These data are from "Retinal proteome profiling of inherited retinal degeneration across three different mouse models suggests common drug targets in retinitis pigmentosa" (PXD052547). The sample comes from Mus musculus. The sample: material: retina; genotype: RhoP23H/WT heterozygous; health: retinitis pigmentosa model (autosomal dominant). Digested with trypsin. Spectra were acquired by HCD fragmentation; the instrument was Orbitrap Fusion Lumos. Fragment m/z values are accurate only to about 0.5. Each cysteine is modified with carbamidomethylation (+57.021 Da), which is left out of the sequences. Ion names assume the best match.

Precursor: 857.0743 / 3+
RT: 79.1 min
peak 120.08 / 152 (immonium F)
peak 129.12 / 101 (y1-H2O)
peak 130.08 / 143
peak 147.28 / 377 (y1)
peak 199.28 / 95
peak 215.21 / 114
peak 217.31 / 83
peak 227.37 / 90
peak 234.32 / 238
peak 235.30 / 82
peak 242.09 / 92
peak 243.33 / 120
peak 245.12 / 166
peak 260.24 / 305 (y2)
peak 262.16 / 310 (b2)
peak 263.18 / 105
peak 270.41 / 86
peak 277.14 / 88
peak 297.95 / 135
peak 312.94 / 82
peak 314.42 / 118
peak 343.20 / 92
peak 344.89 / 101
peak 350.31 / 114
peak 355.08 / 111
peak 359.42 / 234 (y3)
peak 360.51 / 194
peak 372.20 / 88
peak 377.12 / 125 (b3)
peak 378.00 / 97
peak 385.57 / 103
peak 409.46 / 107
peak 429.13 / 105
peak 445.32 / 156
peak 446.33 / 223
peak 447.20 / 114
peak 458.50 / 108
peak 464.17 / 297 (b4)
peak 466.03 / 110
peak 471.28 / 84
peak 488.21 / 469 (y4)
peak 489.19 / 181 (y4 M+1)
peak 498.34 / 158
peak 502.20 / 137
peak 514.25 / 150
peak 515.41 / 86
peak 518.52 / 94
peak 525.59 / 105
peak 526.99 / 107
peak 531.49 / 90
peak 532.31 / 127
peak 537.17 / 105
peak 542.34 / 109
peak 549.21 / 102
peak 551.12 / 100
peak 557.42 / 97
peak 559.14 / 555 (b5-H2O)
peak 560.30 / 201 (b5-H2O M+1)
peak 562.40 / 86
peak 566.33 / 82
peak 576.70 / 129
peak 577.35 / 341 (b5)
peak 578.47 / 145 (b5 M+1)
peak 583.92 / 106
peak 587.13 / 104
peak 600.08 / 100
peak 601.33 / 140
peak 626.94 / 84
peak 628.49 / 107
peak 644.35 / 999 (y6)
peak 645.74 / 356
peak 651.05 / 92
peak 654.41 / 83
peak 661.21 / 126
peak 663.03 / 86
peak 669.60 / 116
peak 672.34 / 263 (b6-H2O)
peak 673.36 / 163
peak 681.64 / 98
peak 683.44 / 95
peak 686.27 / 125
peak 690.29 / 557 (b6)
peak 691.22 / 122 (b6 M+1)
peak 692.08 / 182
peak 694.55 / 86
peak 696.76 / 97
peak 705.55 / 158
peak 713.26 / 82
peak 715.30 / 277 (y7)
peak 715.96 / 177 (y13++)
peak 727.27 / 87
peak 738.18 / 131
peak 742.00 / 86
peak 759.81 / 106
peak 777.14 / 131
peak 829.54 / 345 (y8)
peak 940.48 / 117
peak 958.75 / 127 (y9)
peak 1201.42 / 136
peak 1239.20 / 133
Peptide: NFDSLISSNCTEELENAGVEVLK with an M+1 precursor - uncertain; else NFDSLISSN[+0.9840]CTEELENAGVEVLK - uncertain
Precursor neutral mass: 2568.201 Da (M+1 peak)